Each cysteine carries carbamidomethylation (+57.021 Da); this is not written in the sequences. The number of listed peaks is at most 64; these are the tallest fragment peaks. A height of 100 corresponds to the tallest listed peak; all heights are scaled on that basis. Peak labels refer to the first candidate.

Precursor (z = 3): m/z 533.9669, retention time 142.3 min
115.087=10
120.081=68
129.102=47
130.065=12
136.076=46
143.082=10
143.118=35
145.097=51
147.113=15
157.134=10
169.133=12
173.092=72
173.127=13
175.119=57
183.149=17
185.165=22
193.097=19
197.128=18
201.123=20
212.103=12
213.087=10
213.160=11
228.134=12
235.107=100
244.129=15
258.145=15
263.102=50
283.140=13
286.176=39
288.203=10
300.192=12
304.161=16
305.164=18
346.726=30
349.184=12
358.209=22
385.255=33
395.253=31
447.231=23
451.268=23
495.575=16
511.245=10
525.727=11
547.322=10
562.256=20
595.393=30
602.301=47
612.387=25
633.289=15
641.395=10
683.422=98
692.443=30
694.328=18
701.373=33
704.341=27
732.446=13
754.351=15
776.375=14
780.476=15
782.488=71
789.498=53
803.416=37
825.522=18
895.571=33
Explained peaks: y(1) (175.119) | y(2) (288.203) | y(3) (385.255) | y(5) (595.393) | y(6) (692.443) | y(6)++ (346.726) | y(7) (789.498) | y(7)++ (395.253) | b(2) (173.092) | b(3) (244.129) | b(6)-H2O (511.245) | a(2) (145.097) | internal GPG (212.103) | internal PGQ (283.140)
Peptide call: TAALDGPGQPPPLPIR
P(correct): 0.99
Elemental formula: C72H118N20O21; Error: +0.5 ppm; Share of listed intensity explained: 26%; Measured neutral mass: 1598.879 Da; Residues whose order the peaks leave open: T1-A2, L4-Q9, P12-L13

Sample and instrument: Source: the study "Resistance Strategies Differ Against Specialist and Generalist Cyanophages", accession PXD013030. Conditions of this sample: organism: Synechococcus; treatment: cyanophage infection. Proteins were proteolysed with trypsin. How were the spectra acquired? On Q Exactive, using HCD.